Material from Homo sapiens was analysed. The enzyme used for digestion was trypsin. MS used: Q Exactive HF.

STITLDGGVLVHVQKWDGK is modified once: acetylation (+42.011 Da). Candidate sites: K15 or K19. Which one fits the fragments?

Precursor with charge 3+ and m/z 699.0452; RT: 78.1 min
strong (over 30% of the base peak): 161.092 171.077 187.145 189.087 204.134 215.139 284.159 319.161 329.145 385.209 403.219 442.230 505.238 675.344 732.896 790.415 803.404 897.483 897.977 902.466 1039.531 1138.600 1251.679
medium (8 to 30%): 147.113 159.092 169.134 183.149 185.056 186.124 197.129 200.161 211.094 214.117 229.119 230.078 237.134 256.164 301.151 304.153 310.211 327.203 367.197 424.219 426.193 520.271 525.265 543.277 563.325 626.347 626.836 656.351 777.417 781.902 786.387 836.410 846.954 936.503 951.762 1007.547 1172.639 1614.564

Localized to K15: STITLDGGVLVHVQK[Acetyl]WDGK. Ion evidence (y2 at 204.134, y3 at 319.161 and y4 at 505.238) fits K15, not K19.

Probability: 0.99
Peak identities: y1 +K = 147.113 | y2 +G = 204.134 | y3 +D = 319.161 | y4 +W = 505.238 | y5 +K[Acetyl] = 675.344 | y6 +Q = 803.404 | y7 +V = 902.466 | y8 +H = 1039.531 | y8^2 = 520.271 | y9 +V = 1138.600 | y10 +L = 1251.679 | y10^2 = 626.347 | y13^2 +GGV = 732.896 | y14^2 +D = 790.415 | y15^2 +L = 846.954 | y16^2 +T = 897.483 | b2 +ST = 189.087 | b4 +IT = 403.219 | y2-H2O = 186.124 | y3-H2O = 301.151 | y6-NH3 = 786.387 | y14-NH3^2 = 781.902 | b2-H2O = 171.077 | b3-H2O = 284.159 | b4-H2O = 385.209 | a2 = 161.092 | int(TI-CO) = 187.145 | int(TI-H2O) = 197.129 | int(GGV) = 214.117 | int(TI) = 215.139 | int(LD) = 229.119 | int(DGG) = 230.078 | int(VH) = 237.134 | int(GGVL) = 327.203 | int(DGGV) = 329.145 | imm(W) = 159.092 | y16^2 iso1 = 897.977